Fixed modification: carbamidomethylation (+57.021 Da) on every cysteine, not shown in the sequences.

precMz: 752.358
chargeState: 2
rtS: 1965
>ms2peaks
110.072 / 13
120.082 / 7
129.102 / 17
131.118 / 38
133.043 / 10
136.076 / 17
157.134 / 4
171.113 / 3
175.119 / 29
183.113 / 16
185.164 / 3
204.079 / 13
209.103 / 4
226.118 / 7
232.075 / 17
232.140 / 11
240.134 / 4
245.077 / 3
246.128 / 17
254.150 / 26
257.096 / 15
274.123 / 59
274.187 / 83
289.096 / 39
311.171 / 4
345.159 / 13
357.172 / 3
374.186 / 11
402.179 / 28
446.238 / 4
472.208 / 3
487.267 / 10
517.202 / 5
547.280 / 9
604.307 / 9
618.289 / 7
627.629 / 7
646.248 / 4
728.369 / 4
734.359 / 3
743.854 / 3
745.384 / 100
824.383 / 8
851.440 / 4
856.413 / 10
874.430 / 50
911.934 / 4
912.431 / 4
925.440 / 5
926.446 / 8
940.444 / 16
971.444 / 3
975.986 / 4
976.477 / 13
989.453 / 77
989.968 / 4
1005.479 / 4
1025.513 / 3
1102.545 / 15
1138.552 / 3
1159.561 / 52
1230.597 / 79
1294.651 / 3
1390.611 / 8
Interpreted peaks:
- immonium C(cam), 133.043
- int(GL), 171.113
- y1, 175.119
- int(CA-CO), 204.079
- int(CA), 232.075
- int(DE), 245.077
- a2, 246.128
- b2, 274.123
- y2, 274.187
- int(CAG), 289.096
- b3, 345.159
- a4, 374.186
- b4, 402.179
- y4, 446.238
- y5, 547.280
- precursor-NH3²⁺, 743.854
- y7, 745.384
- y8-H2O, 856.413
- y8, 874.430
- y9-H2O, 971.444
- y9, 989.453
- y10, 1102.545
- y11, 1159.561
- y12, 1230.597
- y13, 1390.611
Peptide: ICAGLDEPTTGDVR
Reliability: secure, 99%
Calculated mass: 1502.7035 Da
Share of listed intensity explained: 69%
Bond coverage: 11 of 13
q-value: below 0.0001
Protein match: Sugar transport ATP-hydrolyzing subunit (Partial match) (FRAAL0961, Q0RS38)
Residues: 65-78
Neutral mass: 1502.701 Da
Residues the ladder does not order: P8-T9, G11-D12

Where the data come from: Species: Frankia alni ACN14a. Experimental condition: strain: ACN14a. The proteins underwent trypsin digestion. MS used: Q Exactive.